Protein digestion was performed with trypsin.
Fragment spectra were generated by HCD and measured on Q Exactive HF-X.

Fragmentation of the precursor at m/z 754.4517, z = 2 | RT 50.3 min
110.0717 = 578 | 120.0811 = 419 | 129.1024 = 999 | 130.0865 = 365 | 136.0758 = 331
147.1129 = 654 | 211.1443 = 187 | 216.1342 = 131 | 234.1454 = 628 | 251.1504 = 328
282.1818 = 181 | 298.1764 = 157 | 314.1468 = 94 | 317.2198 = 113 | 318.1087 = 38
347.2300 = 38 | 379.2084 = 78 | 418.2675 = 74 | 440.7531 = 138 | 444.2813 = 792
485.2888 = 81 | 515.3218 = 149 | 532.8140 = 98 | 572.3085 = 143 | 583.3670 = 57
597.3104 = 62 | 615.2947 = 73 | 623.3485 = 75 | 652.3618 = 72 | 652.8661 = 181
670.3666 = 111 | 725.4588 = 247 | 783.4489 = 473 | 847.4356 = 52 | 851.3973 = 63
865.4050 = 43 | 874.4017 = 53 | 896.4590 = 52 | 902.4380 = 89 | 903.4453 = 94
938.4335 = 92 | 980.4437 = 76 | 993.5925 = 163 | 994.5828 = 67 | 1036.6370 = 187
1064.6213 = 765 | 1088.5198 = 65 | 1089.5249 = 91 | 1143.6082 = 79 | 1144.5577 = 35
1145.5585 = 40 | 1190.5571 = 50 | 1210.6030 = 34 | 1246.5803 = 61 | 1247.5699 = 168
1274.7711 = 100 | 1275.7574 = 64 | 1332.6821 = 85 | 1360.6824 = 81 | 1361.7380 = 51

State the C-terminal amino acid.
Lysine, i.e. K.

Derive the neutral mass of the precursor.
Using (m/z − 1.00728) × 2, the mass is 1506.889 Da.

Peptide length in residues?
Residues: 14.

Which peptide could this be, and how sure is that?
NRTQGIIPLAPISK
Est. probability: 99%
Runners-up: -

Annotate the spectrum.
129.1024  y1-H2O
130.0865  y1-NH3
147.1129  y1
211.1443  int. IP
216.1342  y2-H2O
234.1454  y2
282.1818  int. PLA
298.1764  int. PIS
347.2300  y3
440.7531  b8++
444.2813  y4
515.3218  y5
532.8140  b10++
652.3618  b6-H2O
670.3666  b6
725.4588  y7
783.4489  b7
993.5925  b9
1064.6213  b10
1274.7711  b12